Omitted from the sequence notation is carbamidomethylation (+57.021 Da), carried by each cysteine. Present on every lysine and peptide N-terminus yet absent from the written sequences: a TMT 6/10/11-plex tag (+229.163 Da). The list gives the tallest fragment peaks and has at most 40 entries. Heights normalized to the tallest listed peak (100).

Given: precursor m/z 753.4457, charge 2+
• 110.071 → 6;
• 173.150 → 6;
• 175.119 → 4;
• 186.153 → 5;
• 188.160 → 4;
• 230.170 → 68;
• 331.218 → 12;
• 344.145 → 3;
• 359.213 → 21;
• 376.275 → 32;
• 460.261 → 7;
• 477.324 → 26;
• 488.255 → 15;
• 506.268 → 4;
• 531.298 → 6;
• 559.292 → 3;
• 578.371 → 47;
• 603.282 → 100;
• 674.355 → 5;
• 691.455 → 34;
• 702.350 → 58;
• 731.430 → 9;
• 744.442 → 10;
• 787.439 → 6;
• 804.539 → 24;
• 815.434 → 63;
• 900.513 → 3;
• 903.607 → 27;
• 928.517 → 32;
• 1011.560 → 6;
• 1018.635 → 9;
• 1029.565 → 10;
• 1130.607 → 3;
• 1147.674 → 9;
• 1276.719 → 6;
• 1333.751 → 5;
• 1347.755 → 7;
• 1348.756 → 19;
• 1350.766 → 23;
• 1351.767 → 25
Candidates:
1. EEDVIITTK, probability 0.99
Modified residues: only the fixed ones | Matched intensity: 82% | Backbone bonds with an ion: 8 of 8 | Taxon: Rattus norvegicus | Precursor neutral mass: 1504.877 Da | Peptide ends: one end was not made by the enzyme
Labelled peaks:
• 110.071 → 6 ?;
• 173.150 → 6 ?;
• 175.119 → 4 ?;
• 186.153 → 5 ?;
• 188.160 → 4 ?;
• 230.170 → 68 intact tag;
• 331.218 → 12 a1+;
• 344.145 → 3 internal-EDV;
• 359.213 → 21 b1+;
• 376.275 → 32 y1+;
• 460.261 → 7 a2+;
• 477.324 → 26 y2+;
• 488.255 → 15 b2+;
• 506.268 → 4 ?;
• 531.298 → 6 ?;
• 559.292 → 3 ?;
• 578.371 → 47 y3+;
• 603.282 → 100 b3+;
• 674.355 → 5 a4+;
• 691.455 → 34 y4+;
• 702.350 → 58 b4+;
• 731.430 → 9 ?;
• 744.442 → 10 precursor-H2O++;
• 787.439 → 6 a5+;
• 804.539 → 24 y5+;
• 815.434 → 63 b5+;
• 900.513 → 3 ?;
• 903.607 → 27 y6+;
• 928.517 → 32 b6+;
• 1011.560 → 6 b7-H2O+;
• 1018.635 → 9 y7+;
• 1029.565 → 10 b7+;
• 1130.607 → 3 b8+;
• 1147.674 → 9 y8+;
• 1276.719 → 6 ?;
• 1333.751 → 5 ?;
• 1347.755 → 7 ?;
• 1348.756 → 19 ?;
• 1350.766 → 23 ?;
• 1351.767 → 25 ?

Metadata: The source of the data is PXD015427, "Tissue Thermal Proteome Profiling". Organism(s): Rattus norvegicus. The sample was digested using trypsin. Note that the data were acquired on Q Exactive with HCD fragmentation.